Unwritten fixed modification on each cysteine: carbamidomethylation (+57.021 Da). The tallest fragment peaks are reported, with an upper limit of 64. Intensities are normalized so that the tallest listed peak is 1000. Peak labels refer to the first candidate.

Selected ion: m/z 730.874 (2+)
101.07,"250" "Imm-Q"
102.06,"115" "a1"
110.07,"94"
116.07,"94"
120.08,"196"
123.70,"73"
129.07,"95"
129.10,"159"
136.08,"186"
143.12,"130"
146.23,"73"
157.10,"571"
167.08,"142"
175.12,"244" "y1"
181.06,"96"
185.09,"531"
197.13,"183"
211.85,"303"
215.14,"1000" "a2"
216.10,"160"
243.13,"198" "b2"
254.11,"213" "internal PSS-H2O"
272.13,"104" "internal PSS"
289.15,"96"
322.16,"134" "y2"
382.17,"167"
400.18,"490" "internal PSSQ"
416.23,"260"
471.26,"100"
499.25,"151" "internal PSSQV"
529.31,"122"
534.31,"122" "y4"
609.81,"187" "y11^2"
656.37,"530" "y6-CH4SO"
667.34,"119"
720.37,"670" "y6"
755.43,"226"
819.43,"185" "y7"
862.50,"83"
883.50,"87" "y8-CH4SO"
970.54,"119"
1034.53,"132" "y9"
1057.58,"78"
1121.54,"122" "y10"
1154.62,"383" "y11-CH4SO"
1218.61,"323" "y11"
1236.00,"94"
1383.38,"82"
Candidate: EIPSSQVGELVM(ox)R
Probability: 99%
Other contenders: none
Modified residues: oxidation on M12; Formula: C61H105N17O22S; Calculated monoisotopic mass: 1459.7341 Da; Matched intensity: 55%; Bonds covered: 8 of 12; Observed mass: 1459.733 Da

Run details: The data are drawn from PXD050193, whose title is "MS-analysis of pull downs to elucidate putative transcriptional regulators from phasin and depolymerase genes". Taxon: Cupriavidus necator H16. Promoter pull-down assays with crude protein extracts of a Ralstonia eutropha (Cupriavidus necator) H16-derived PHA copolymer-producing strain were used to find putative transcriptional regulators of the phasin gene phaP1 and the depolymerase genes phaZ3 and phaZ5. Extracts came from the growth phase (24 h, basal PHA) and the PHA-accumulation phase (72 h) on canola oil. Sample conditions: strain: Re2058/pCB113 (derived from H16); material: promoter pull-down eluate from crude protein extract; medium: mineral salts medium with canola oil and urea; treatment: promoter DNA pull-down. Protease: trypsin. The instrument in this experiment was Q Exactive HF. Processing: isotope clusters collapsed and converted to charge 1; other peaks left as measured.